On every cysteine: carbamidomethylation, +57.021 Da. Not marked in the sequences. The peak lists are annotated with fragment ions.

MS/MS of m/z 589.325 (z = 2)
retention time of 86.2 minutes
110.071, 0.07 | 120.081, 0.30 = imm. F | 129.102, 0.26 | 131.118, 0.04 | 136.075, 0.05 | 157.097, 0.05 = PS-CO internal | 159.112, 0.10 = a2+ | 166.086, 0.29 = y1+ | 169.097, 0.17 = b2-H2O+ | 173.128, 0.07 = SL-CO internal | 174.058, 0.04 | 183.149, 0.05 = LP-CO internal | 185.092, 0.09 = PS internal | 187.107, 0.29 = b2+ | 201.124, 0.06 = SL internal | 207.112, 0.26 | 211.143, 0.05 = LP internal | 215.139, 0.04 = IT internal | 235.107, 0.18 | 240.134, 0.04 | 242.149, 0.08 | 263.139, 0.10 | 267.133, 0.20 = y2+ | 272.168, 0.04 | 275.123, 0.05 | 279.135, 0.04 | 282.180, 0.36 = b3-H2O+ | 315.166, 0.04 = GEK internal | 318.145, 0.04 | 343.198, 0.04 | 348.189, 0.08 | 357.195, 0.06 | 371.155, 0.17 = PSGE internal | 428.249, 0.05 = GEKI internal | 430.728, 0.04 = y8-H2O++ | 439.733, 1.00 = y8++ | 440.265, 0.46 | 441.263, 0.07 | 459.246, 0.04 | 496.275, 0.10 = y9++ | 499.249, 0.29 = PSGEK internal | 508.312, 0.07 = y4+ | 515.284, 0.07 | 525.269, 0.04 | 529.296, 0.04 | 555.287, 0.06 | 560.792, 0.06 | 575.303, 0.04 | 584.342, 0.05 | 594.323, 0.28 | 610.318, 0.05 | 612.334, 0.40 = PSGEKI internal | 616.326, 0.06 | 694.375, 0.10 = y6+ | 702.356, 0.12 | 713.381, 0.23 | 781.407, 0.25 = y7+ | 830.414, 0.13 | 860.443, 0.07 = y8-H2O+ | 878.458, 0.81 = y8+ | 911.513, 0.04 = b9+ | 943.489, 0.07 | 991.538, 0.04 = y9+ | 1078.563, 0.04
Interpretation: VSLPSGEKITF
Match confidence: 0.99
Other possibilities: -
Molecular formula: C54H88N12O17
Calculated mass: 1176.6390 Da
Share of listed intensity explained: 62%
Bonds covered: 7 of 10
Protein: Translation initiation factor IF-2, mitochondrial (MTIF2, P46199)
Protein positions: 222-232
Species: Homo sapiens
Neutral mass: 1176.635 Da
Residues the ladder does not order: V1-S2, G6-E7, K8-I9

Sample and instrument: Sample: Homo sapiens. Cleaved with chymotrypsin. Data were collected with HCD fragmentation on Q Exactive Plus.